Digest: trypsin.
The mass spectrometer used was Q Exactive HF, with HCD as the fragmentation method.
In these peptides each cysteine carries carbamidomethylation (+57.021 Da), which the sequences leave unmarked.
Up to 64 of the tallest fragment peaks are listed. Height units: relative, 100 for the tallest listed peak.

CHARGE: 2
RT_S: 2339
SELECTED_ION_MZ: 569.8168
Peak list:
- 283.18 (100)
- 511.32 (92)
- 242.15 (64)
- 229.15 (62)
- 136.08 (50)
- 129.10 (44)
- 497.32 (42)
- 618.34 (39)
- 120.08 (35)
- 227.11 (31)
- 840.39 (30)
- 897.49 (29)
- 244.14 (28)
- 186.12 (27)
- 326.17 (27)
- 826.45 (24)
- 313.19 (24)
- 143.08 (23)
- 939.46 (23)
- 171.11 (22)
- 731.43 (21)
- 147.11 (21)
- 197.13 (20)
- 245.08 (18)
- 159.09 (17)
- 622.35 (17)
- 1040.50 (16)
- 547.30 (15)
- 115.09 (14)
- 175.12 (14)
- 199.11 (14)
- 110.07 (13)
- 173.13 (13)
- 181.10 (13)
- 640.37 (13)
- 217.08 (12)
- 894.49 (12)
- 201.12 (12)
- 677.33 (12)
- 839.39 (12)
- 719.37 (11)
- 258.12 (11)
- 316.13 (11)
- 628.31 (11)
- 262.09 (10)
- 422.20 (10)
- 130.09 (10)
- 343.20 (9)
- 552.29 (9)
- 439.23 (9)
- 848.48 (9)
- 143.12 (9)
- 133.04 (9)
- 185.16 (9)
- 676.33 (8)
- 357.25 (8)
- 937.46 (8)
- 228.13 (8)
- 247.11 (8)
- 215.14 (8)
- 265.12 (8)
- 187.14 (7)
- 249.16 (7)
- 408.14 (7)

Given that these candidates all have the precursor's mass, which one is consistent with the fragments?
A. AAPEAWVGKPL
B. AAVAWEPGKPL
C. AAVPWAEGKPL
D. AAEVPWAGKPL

Candidate B.

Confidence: firm, 99%
Ion assignments: y(2) (229.15), y(3) (357.25), y(5) (511.32), y(6) (640.37), y(7) (826.45), y(8) (897.49), b(2) (143.08), b(3) (242.15), b(4) (313.19), b(6) (628.31), y(6)-H2O (622.35), a(2) (115.09), PGK internal (283.18), W immonium (159.09)